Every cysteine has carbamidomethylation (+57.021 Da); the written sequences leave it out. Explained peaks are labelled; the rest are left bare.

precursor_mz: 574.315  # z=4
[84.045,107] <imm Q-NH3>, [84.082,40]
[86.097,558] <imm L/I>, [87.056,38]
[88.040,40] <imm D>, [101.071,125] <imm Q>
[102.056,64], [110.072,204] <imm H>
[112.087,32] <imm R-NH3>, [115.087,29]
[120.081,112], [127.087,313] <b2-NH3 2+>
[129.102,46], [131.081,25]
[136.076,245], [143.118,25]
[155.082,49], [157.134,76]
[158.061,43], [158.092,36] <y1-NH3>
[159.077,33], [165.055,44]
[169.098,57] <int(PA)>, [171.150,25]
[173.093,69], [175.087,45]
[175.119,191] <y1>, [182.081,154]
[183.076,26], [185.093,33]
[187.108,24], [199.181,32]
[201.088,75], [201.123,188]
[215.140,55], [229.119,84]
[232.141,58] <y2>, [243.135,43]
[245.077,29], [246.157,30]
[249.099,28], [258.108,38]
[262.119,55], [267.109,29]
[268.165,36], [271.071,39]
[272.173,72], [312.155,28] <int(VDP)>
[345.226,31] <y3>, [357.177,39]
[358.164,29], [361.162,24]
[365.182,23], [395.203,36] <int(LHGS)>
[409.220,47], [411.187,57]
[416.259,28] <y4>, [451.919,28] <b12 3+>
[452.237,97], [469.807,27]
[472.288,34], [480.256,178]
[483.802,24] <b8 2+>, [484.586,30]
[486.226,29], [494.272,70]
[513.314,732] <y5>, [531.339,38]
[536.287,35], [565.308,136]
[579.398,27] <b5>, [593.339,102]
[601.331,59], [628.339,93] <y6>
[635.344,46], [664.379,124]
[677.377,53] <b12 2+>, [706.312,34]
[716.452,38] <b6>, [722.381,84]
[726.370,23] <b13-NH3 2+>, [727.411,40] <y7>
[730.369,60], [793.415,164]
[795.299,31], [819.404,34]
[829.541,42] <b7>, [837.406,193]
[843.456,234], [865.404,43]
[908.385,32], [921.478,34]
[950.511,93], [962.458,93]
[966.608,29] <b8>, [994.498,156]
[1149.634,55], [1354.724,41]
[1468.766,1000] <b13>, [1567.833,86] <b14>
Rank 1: RIPVLHLHGSQDDVVDPALGR
Match confidence: 99%
Modifications: none; Formula: C100H164N32O30; Monoisotopic mass: 2293.2291 Da; Bonds covered: 13 of 20; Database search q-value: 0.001

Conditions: Biological source: Pseudomonas aeruginosa BWHPSA046. Target proteins of the cyclophostin/cyclipostin analog inhibitor probe CyC32yne were captured from a total lysate of Pseudomonas aeruginosa PAO1 by click-chemistry activity-based protein profiling. Probe-treated lysate was compared with a DMSO control lysate by label-free proteomics. Enzyme used for proteolysis: trypsin. Acquisition instrument: Q Exactive Plus. The software merged each recognised isotope cluster into one peak at charge 1.